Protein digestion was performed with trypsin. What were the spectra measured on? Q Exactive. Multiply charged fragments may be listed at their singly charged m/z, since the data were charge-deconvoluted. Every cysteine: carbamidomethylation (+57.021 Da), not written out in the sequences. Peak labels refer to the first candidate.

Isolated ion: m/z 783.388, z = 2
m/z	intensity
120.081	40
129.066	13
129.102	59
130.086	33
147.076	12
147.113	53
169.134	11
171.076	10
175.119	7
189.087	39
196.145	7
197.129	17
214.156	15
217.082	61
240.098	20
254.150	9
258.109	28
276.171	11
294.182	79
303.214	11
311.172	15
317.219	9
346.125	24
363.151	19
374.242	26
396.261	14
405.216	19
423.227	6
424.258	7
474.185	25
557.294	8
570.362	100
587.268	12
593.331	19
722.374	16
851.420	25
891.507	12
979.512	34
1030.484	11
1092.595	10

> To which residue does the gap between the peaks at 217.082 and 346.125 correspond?
For a gap of 129.043, the match is glutamate (E), with residue mass 129.043.

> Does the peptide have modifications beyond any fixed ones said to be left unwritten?
No, none.

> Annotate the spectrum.
immonium F (120.081), y1-H2O+ (129.102), y1-NH3+ (130.086), y1+ (147.113), a2+ (189.087), b2+ (217.082), internal-EQ-H2O (240.098), internal-EQ (258.109), y2-H2O+ (276.171), y2+ (294.182), b3+ (346.125), y3-H2O+ (405.216), y3+ (423.227), b4+ (474.185), b5+ (587.268), y5+ (593.331), y6+ (722.374), y7+ (851.420), y8+ (979.512), y9+ (1092.595)

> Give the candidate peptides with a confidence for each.
SEEQLKEEGIEFK - 99%

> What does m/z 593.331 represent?
The peak at m/z 593.331 is the ion y5+, which here means the last 5 residues (GIEFK), charge 1+.

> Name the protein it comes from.
Dihydrolipoyl dehydrogenase, mitochondrial (Dld, O08749), residues 405 to 417.

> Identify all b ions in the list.
b2, b3, b4 and b5.

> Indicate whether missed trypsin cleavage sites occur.
The count is 1, after K6.